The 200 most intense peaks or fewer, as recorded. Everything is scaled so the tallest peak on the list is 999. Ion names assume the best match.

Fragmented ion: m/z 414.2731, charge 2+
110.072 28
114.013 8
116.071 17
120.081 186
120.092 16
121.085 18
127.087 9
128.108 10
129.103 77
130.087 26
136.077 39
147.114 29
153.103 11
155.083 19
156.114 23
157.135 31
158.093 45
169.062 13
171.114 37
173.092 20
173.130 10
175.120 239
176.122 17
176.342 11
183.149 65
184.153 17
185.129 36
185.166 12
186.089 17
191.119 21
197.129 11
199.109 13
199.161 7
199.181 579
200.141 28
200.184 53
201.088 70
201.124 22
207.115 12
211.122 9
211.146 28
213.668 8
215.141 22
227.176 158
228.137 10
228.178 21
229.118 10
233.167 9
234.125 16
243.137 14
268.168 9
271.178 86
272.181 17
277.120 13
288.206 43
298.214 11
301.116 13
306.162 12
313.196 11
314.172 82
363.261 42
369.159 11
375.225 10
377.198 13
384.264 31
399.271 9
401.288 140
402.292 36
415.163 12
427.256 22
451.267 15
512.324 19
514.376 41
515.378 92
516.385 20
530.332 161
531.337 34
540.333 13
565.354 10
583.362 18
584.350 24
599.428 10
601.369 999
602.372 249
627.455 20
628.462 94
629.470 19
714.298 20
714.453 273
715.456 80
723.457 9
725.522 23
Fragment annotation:
157.14 internal LA-28
158.09 y1-17
173.09 internal AE-28
175.12 y1
176.12 y1 iso1
185.13 internal LA
199.18 a2
200.18 a2 iso1
201.09 internal AE
215.14 internal EI-28
227.18 b2
228.18 b2 iso1
243.14 internal EI
271.18 y2-17
272.18 y2-17 iso1
288.21 y2
298.21 b3
314.17 internal LAE
384.26 y3-17
401.29 y3
402.29 y3 iso1
427.26 b4
512.32 y4-18
530.33 y4
531.34 y4 iso1
583.36 y5-18
601.37 y5
602.37 y5 iso1
714.45 y6
715.46 y6 iso1
Suggested sequence: LLAEILR, 90%
Formula: C38H70N10O10
Error: +4.8 ppm
Explained intensity: 71%
Bonds covered: 6 of 6

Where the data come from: Organism(s): Homo sapiens. Recorded for this sample: material: integrin adhesion complexes from keratinocytes; time: 72 h culture; extract: DTBP-crosslinked integrin adhesion complex isolation, in-gel trypsin digestion. Proteolysis was carried out with trypsin. Data acquired on Q Exactive HF.